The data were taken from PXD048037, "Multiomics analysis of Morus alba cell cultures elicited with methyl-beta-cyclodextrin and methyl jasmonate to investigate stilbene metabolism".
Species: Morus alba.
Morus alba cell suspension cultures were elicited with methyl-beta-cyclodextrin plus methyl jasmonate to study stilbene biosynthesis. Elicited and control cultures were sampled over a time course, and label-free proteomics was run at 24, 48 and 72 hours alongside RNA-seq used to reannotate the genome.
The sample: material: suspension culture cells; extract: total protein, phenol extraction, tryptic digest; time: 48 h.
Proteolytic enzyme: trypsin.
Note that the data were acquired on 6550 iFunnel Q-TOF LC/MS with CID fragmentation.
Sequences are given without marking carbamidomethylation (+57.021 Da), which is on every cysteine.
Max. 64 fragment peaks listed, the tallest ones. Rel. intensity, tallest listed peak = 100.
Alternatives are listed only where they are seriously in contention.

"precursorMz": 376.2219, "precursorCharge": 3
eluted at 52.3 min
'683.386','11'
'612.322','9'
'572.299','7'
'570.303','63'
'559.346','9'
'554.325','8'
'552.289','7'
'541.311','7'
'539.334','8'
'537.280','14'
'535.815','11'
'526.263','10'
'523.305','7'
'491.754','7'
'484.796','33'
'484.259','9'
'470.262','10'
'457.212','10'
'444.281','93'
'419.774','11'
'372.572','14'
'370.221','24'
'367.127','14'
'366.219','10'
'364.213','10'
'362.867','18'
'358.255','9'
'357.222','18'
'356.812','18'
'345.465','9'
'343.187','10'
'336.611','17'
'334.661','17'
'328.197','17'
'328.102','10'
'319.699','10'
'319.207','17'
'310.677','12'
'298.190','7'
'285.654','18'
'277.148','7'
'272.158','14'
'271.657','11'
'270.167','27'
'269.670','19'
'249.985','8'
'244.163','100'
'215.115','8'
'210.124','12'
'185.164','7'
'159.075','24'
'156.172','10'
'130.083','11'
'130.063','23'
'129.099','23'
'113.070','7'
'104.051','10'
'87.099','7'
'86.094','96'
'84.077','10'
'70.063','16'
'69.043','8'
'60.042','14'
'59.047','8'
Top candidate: GTKPWLSLPK
Confidence: leaning, 70%
Also possible: none of these (doubtful, 30%)
Observed mass: 1125.644 Da
Peak labels:
'683.386','11' "b6"
'612.322','9' "none"
'572.299','7' "none"
'570.303','63' "b5"
'559.346','9' "none"
'554.325','8' "none"
'552.289','7' "b5-H2O"
'541.311','7' "none"
'539.334','8' "none"
'537.280','14' "none"
'535.815','11' "none"
'526.263','10' "none"
'523.305','7' "none"
'491.754','7' "none"
'484.796','33' "y8++"
'484.259','9' "none"
'470.262','10' "none"
'457.212','10' "none"
'444.281','93' "y4"
'419.774','11' "none"
'372.572','14' "none"
'370.221','24' "precursor-H2O+++"
'367.127','14' "none"
'366.219','10' "none"
'364.213','10' "none"
'362.867','18' "none"
'358.255','9' "none"
'357.222','18' "none"
'356.812','18' "none"
'345.465','9' "none"
'343.187','10' "none"
'336.611','17' "none"
'334.661','17' "none"
'328.197','17' "none"
'328.102','10' "none"
'319.699','10' "none"
'319.207','17' "none"
'310.677','12' "none"
'298.190','7' "none"
'285.654','18' "b5++"
'277.148','7' "none"
'272.158','14' "none"
'271.657','11' "none"
'270.167','27' "none"
'269.670','19' "none"
'249.985','8' "none"
'244.163','100' "y2"
'215.115','8' "none"
'210.124','12' "none"
'185.164','7' "none"
'159.075','24' "b2"
'156.172','10' "none"
'130.083','11' "none"
'130.063','23' "none"
'129.099','23' "none"
'113.070','7' "none"
'104.051','10' "none"
'87.099','7' "immonium L/I M+1"
'86.094','96' "immonium L/I"
'84.077','10' "none"
'70.063','16' "immonium P"
'69.043','8' "none"
'60.042','14' "none"
'59.047','8' "none"